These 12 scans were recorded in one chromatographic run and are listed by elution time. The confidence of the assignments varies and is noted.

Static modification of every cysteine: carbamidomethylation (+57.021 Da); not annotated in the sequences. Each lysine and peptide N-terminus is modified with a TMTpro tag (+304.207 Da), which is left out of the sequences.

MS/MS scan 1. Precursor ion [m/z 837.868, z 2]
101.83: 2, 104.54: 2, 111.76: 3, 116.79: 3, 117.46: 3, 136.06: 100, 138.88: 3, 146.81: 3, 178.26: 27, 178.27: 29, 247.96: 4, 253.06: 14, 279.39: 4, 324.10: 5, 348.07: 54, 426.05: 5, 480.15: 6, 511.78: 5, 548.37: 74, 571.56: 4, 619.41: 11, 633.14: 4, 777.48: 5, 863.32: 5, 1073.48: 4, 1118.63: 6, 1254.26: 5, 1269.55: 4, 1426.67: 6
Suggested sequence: unidentified

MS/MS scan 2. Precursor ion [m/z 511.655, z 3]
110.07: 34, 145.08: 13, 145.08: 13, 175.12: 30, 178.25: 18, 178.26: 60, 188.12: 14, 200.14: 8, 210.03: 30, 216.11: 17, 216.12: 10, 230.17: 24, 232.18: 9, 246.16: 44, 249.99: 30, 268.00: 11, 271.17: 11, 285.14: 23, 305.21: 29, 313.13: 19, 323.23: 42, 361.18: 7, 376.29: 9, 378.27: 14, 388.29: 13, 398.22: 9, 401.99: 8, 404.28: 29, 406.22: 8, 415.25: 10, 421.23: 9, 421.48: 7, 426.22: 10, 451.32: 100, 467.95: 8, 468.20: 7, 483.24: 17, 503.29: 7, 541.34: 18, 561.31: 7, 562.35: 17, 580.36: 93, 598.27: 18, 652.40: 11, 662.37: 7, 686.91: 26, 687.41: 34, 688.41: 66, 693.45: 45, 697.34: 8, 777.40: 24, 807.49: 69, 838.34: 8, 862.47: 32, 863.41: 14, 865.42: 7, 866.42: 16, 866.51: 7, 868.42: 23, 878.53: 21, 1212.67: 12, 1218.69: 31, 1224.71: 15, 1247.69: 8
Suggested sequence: unassigned

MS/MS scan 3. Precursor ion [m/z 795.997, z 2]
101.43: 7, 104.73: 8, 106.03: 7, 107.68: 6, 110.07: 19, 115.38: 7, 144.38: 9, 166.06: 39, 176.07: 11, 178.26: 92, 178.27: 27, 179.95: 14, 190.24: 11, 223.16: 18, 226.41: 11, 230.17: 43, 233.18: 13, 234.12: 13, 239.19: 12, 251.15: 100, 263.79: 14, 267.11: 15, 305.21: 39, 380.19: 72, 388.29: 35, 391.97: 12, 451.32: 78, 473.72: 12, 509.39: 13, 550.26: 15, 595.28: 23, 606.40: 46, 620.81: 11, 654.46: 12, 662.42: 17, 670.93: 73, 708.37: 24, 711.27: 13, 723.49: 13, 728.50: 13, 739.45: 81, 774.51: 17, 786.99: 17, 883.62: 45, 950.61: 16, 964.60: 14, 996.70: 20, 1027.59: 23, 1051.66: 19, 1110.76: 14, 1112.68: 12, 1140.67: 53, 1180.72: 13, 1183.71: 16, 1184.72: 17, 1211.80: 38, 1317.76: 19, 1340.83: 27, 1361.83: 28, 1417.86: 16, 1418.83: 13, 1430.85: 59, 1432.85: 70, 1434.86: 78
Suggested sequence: none found

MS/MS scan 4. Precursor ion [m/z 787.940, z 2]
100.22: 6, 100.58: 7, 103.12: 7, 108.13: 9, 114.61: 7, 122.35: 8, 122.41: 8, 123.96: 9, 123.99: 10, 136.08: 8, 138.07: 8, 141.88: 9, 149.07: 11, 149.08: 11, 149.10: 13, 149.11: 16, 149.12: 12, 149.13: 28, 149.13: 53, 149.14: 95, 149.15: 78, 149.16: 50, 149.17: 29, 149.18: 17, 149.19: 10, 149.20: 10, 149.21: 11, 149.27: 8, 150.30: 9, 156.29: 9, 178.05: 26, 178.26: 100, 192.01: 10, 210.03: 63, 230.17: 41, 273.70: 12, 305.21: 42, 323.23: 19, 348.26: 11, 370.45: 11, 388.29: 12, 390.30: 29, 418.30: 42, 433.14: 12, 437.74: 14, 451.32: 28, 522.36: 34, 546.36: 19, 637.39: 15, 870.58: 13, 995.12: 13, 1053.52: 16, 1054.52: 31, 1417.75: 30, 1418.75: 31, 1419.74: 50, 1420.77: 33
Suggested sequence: IQSSSMDAK
Match confidence: 65%
Assigned peaks: 305.21 is cleaved tag | 390.30 is a(1) | 418.30 is b(1) | 451.32 is y(1) | 522.36 is y(2) | 546.36 is b(2) | 637.39 is y(3) | 1053.52 is b(7)

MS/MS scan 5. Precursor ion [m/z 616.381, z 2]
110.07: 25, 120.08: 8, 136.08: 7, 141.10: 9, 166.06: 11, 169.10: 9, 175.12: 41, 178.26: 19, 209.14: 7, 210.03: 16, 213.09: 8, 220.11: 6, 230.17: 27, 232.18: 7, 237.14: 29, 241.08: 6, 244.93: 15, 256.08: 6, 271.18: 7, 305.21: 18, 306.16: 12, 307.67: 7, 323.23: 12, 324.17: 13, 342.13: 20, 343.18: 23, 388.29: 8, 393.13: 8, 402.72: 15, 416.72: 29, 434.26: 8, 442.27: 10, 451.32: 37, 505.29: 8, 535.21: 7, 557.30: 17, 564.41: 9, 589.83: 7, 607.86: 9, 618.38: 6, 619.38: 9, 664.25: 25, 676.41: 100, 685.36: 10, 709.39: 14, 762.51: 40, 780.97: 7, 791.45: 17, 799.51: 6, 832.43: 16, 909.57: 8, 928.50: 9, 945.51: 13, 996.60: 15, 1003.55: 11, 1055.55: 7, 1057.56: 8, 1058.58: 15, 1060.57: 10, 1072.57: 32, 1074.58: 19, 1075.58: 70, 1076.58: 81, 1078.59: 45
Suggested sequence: none found
Some peaks fit a peptide that may have been co-isolated: HDGAFLIR, 2+, precursor 616.86. Ions: 175.12 is y(1) | 557.30 is b(2) | 676.41 is y(6) | 685.36 is b(4) | 791.45 is y(7) | 832.43 is b(5) | 945.51 is b(6)

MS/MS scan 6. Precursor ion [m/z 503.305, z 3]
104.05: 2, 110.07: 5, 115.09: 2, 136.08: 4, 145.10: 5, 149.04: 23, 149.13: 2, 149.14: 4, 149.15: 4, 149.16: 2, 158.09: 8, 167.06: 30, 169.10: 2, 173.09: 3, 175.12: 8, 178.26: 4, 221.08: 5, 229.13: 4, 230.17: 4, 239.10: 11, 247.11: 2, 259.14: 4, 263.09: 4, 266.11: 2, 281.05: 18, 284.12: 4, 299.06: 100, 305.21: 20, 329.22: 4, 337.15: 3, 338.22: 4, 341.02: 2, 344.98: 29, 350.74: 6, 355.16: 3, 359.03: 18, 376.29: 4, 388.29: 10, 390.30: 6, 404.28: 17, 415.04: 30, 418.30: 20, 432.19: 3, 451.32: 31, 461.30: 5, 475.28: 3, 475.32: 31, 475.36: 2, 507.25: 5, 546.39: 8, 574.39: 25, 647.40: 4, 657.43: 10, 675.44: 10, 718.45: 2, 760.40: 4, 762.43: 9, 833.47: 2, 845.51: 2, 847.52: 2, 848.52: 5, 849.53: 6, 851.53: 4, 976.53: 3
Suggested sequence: unidentified

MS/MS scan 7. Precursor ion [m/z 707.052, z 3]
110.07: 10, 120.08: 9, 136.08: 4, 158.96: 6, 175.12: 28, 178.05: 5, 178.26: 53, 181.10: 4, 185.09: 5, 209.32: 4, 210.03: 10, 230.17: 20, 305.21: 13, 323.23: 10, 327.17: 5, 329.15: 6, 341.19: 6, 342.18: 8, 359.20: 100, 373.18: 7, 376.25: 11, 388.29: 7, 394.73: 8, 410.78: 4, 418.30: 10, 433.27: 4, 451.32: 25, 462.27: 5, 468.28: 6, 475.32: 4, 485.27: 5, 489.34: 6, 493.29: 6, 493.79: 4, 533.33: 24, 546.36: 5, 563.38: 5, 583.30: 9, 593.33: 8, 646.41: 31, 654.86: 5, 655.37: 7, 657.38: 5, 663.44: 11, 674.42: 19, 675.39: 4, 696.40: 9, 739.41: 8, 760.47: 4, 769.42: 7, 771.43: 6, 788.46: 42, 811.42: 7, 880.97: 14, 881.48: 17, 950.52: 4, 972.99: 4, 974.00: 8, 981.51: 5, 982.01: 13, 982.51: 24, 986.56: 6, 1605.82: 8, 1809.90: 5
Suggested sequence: YDLDFKSPADPSR
Match confidence: 85%
Calculated mass: 2118.1243 Da
Share of listed intensity explained: 32%
Bond coverage: 6 of 12
Assigned peaks: 120.08 is F immonium | 136.08 is Y immonium | 175.12 is y(1) | 305.21 is cleaved tag | 341.19 is y(3)-H2O | 342.18 is y(3)-NH3 | 359.20 is y(3) | 468.28 is b(1) | 583.30 is b(2) | 654.86 is y(9)^2+ | 655.37 is y(9)^2+ isotope | 739.41 is b(7)^2+ | 811.42 is b(4) | 880.97 is b(10)^2+ | 881.48 is b(10)^2+ isotope

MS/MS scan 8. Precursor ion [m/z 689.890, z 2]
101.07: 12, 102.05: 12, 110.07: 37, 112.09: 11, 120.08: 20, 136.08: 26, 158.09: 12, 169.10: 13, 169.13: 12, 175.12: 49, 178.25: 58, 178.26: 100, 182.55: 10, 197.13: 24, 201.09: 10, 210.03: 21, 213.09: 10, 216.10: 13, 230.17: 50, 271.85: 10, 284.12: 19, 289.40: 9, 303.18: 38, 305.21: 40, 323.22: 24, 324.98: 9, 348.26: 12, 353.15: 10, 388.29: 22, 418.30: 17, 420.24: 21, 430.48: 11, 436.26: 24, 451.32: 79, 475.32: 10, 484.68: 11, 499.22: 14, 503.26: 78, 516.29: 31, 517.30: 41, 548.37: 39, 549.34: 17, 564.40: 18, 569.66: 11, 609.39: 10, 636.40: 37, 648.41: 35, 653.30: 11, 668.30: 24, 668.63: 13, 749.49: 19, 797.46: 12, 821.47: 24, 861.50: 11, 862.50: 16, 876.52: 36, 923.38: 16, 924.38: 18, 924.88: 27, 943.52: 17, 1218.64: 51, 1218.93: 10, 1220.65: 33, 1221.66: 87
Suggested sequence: MLVLDAEQR
Match confidence: 80%
Assigned peaks: 101.07 is Q immonium | 102.05 is E immonium | 112.09 is R-NH3 immonium | 158.09 is y(1)-NH3 | 175.12 is y(1) | 303.18 is y(2) | 305.21 is cleaved tag | 436.26 is b(1) | 503.26 is y(4) | 549.34 is b(2) | 648.41 is b(3) | 876.52 is b(5) | 943.52 is y(8)

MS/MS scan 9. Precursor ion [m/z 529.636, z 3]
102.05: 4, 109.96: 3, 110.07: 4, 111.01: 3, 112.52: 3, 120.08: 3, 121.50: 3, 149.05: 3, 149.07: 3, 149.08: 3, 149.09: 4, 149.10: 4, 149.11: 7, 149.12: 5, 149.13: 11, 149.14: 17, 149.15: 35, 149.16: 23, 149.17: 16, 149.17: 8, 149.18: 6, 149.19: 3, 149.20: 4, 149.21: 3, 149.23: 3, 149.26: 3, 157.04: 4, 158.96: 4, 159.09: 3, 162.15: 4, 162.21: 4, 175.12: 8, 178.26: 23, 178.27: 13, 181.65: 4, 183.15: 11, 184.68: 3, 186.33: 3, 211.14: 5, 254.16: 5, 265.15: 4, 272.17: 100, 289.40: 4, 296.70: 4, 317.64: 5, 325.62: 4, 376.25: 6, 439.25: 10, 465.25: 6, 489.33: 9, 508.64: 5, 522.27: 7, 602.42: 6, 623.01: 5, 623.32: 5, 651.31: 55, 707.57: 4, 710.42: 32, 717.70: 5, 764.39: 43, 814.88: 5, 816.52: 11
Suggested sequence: CGELLPLIDPR
Match confidence: 85%
Calculated mass: 1585.8823 Da
Share of listed intensity explained: 48%
Bond coverage: 7 of 10
Assigned peaks: 102.05 is E immonium | 175.12 is y(1) | 183.15 is int(LP-CO) | 211.14 is int(LP) | 254.16 is y(2)-H2O | 272.17 is y(2) | 439.25 is int(PLID) | 465.25 is b(1) | 522.27 is b(2) | 623.32 is a(3) | 651.31 is b(3) | 710.42 is y(6) | 764.39 is b(4)

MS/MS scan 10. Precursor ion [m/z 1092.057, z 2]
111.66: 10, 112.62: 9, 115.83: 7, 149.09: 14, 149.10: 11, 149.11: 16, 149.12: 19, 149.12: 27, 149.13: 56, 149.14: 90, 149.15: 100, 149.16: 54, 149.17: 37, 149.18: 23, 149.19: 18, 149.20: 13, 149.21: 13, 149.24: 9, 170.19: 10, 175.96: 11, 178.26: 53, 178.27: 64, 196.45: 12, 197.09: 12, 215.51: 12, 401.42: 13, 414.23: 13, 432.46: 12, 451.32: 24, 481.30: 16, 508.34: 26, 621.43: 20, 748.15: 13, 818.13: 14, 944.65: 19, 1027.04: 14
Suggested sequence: unassigned

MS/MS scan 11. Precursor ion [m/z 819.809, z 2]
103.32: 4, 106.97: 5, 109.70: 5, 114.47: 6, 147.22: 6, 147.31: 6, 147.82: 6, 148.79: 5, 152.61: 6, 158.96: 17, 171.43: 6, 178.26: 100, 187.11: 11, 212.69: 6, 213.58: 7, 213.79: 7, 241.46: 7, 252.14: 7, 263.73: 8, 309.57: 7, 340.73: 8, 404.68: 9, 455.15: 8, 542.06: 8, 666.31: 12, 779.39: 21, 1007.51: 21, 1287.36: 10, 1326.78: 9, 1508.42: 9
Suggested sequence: unknown

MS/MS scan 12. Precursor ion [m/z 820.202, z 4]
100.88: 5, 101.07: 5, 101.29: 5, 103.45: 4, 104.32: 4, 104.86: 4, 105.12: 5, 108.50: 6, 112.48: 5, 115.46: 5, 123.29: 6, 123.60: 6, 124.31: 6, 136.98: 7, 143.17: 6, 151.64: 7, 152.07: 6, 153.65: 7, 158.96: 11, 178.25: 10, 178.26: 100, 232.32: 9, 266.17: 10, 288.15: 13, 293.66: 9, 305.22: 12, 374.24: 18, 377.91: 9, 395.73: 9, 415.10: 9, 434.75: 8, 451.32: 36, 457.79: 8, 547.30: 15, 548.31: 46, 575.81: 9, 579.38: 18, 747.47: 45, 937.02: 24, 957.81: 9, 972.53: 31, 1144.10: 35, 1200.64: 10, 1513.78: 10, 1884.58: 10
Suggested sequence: LLIEMEQRLEQGQAIDDLMPAQK
Match confidence: 90%
Calculated mass: 3276.7707 Da
Share of listed intensity explained: 37%
Bond coverage: 7 of 22
Assigned peaks: 101.07 is Q immonium | 305.22 is cleaved tag | 374.24 is y(4)^2+ | 451.32 is y(1) | 579.38 is y(2) | 747.47 is y(4) | 937.02 is b(13)^2+ | 972.53 is b(14)^2+ | 1144.10 is b(17)^2+ | 1200.64 is b(18)^2+

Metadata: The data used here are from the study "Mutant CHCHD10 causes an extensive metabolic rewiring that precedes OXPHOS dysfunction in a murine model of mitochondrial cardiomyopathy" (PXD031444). Sample: Mus musculus. Recorded for this sample: material: heart. Proteolysis was carried out with trypsin. Acquisition: HCD on Orbitrap Fusion Lumos.